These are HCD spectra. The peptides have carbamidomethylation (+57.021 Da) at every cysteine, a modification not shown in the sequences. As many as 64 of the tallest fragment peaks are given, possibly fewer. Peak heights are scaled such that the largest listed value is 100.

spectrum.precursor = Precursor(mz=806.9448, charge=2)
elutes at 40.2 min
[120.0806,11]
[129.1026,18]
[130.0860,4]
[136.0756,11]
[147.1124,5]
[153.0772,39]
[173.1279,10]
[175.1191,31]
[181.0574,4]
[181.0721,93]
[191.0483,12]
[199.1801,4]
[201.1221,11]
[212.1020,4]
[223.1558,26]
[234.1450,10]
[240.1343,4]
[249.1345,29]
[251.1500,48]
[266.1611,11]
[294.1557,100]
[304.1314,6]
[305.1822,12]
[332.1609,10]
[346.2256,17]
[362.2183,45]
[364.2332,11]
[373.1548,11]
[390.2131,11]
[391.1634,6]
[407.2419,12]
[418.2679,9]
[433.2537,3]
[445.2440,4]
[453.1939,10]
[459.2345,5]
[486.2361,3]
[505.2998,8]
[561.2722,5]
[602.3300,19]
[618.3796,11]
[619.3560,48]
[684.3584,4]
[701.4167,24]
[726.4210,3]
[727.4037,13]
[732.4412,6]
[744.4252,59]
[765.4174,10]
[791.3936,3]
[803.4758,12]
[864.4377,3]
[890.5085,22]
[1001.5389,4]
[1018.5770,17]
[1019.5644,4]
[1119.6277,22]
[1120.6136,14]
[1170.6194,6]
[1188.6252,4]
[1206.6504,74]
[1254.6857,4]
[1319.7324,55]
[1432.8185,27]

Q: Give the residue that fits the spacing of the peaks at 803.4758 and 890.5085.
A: The gap is 87.0327, which matches serine (S), residue mass 87.0320.

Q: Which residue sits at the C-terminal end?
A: The residue is arginine (R).

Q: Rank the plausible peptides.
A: [Carbamyl]-HLISTQSAIPYALR (secure)

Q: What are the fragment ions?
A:
Y immonium 136.0756
a1 153.0772
internal IS-CO 173.1279
y1 175.1191
b1 181.0721
internal IS 201.1221
a2 266.1611
b2 294.1557
internal PYA 332.1609
b3 407.2419
internal AIPY 445.2440
y5-NH3 602.3300
y5 619.3560
y6 732.4412
y7 803.4758
y8 890.5085
y9-NH3 1001.5389
y9 1018.5770
y11 1206.6504
y12 1319.7324
y13 1432.8185

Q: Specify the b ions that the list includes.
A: b1, b2 and b3.